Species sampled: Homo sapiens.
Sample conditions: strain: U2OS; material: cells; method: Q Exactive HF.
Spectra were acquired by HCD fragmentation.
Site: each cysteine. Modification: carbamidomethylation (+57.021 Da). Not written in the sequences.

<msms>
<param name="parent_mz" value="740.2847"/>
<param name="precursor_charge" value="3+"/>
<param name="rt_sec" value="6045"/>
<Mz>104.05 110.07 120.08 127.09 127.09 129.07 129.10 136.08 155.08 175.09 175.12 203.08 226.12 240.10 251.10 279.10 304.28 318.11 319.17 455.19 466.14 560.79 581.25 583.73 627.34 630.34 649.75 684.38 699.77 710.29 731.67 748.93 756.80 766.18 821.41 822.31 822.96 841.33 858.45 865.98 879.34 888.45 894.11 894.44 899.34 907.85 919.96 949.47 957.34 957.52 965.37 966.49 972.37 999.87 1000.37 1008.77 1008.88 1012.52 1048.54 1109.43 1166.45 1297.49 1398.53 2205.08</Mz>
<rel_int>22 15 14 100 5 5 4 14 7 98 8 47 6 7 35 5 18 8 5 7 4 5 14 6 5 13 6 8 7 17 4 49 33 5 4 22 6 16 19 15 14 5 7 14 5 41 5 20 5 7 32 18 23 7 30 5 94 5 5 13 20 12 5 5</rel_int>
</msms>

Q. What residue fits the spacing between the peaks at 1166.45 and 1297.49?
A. With a residue mass of 131.04, methionine (M) matches the gap of 131.04.

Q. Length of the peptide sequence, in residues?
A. It has 20 residues.

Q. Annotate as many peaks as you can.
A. 104.05: imm. M, 110.07: imm. H, 175.09: a2+, 175.12: y1+, 203.08: b2+, 319.17: y3+, 581.25: y5+, 583.73: y10++, 699.77: y12++, 710.29: y6+, 756.80: y13++, 822.31: y14++, 841.33: y7+, 879.34: y15++, 899.34: y16-NH3++, 907.85: y16++, 965.37: y17++, 972.37: y8+, 999.87: y18-H2O++, 1000.37: y18-NH3++, 1008.88: y18++, 1109.43: y9+, 1166.45: y10+, 1297.49: y11+, 1398.53: y12+

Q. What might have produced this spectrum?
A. AMSN[Deamidated]GNMNTMGHMMEMMGSR
How sure: 99%
Not ruled out: none

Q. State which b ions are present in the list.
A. b2.

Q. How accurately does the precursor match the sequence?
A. Since the calculated m/z is 740.2815, the error works out to +4.3 ppm.

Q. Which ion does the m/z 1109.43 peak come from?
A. Identity of m/z 1109.43: y9+ - the last 9 residues (HMMEMMGSR), charge 1+.

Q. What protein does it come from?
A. Cyclic AMP-responsive element-binding protein 5 (CREB5, Q02930), residues 246 to 265.